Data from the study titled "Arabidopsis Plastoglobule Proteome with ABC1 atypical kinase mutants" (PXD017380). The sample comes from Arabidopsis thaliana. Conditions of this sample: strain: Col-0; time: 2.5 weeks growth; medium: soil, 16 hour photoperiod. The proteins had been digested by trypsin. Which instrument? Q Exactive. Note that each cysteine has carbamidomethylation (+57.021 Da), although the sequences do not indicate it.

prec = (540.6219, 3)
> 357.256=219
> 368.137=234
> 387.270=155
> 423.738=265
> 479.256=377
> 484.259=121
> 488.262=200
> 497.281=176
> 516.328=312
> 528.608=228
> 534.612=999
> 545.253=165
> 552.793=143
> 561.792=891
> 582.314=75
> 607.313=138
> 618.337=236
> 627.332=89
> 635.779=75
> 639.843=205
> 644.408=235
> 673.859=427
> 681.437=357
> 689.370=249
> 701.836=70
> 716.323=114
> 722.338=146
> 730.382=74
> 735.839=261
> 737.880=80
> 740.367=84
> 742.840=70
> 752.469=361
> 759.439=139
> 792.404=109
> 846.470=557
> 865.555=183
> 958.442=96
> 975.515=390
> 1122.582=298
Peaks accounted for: y3 = 387.270, y5 = 644.408, y6 = 759.439, y7 = 846.470, y7++ = 423.738, y8 = 975.515, y8++ = 488.262, y9 = 1122.582, y9++ = 561.792, y10++ = 618.337, y8-H2O++ = 479.256, y9-H2O++ = 552.793, y11-NH3++ = 673.859, y12-NH3++ = 737.880, b5-H2O = 627.332, prec-H2O+++ = 534.612
Assignment: QQQIFESDKELVR, firm, 99%
Modified residues: none
Elemental formula: C70H114N20O24
Calculated monoisotopic mass: 1618.8315 Da
Mass error: +7.6 ppm
Share of listed intensity explained: 57%
Bond coverage: 7 of 12
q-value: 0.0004
Neutral mass: 1618.844 Da